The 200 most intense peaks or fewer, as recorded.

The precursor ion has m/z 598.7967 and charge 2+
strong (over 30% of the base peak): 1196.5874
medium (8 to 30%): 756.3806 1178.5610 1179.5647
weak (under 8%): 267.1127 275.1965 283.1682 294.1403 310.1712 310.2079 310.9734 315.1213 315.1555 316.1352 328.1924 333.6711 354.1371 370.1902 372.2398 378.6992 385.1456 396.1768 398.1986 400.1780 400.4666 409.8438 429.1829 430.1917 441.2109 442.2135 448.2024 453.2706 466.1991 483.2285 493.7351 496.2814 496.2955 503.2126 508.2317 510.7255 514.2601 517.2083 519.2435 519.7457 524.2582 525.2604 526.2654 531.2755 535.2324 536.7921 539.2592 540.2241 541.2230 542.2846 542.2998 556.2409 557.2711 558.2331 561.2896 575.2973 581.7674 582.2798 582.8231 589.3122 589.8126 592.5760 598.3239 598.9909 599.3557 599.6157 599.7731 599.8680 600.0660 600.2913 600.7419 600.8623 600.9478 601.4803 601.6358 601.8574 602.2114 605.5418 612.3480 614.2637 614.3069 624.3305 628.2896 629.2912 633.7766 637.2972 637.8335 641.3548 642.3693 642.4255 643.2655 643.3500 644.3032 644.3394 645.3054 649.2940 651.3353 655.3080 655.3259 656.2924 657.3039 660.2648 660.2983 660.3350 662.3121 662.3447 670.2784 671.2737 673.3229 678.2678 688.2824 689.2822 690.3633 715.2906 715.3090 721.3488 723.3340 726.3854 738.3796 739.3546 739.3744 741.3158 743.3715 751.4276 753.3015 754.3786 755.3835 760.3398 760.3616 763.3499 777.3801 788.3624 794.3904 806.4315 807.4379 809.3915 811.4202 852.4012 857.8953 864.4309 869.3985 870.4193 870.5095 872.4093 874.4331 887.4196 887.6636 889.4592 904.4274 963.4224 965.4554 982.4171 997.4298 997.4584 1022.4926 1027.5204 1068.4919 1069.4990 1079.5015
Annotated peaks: 310.1712 [y(2) +YK], 441.2109 [y(3) +M], 556.2409 [y(4) +D], 655.3080 [y(5) +V], 754.3786 [y(6) +V], 869.3985 [y(7) +D], 997.4584 [y(8) +Q], 1068.4919 [y(9) +A], 328.1924 [b(3) +KAQ], 542.2846 [b(5) +DV], 641.3548 [b(6) +V], 756.3806 [b(7) +D], 378.6992 [b(7)^2+], 887.4196 [b(8) +M], 637.2972 [y(5)-H2O], 525.2604 [b(5)-NH3], 624.3305 [b(6)-NH3], 738.3796 [b(7)-H2O], 739.3546 [b(7)-NH3], 1196.5874 [prec], 755.3835 [y(6) iso1], 1069.4990 [y(9) iso1]
Call: KAQDVVDMYK [very strong, 99%]
Formula: C52H85N13O17S
Precursor mass error: -9.9 ppm
Share of listed intensity explained: 61%
Bond coverage: 8 of 9
Neutral mass: 1195.579 Da

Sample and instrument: Proteolytic enzyme: trypsin.